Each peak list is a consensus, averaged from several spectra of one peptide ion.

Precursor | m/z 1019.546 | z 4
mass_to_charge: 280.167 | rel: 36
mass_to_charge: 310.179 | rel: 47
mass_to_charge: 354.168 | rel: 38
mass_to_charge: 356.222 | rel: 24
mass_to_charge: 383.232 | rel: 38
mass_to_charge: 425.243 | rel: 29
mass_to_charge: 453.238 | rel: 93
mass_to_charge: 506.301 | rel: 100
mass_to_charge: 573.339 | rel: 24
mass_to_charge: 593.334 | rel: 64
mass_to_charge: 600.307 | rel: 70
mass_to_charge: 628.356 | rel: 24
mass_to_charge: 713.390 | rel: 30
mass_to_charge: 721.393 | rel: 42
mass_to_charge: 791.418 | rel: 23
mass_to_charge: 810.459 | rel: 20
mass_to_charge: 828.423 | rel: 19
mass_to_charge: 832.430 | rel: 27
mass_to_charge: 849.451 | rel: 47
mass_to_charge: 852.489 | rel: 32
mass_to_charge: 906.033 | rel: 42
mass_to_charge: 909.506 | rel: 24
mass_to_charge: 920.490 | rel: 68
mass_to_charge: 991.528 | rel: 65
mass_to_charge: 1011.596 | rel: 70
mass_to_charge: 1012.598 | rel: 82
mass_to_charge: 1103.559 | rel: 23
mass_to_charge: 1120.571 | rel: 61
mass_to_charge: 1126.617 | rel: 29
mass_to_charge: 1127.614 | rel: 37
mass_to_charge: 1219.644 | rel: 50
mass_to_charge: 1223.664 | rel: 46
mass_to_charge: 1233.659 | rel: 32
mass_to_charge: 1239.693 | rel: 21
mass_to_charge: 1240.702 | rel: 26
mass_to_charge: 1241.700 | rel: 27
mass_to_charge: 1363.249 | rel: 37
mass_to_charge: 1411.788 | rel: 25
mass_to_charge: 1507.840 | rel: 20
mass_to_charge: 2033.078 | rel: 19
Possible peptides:
1) Q[-17.0265]LEVFLDPN[+0.9840]NPKVIEQAIKDGIPLSVIEAAQQSPVYK, possible, 45%
2) Q[-17.0265]LEVFLDPNN[+0.9840]PKVIEQAIKDGIPLSVIEAAQQSPVYK, possible, 45%
Same sequence; the site is what is uncertain.
Fragment annotation under the best match: {"y4": 506.30, "b4": 453.24, "b5": 600.31, "y8": 920.49, "y9": 991.53, "y5": 593.33, "y10": 1120.57, "y2": 310.18, "y7": 849.45, "b22^2+": 1223.66, "y6": 721.39, "b3": 354.17, "y11": 1233.66, "b6": 713.39, "a4": 425.24, "y7-17": 832.43, "b18": 2033.08, "b7": 828.42}

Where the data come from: The material is from Escherichia coli. Ions fragmented via HCD.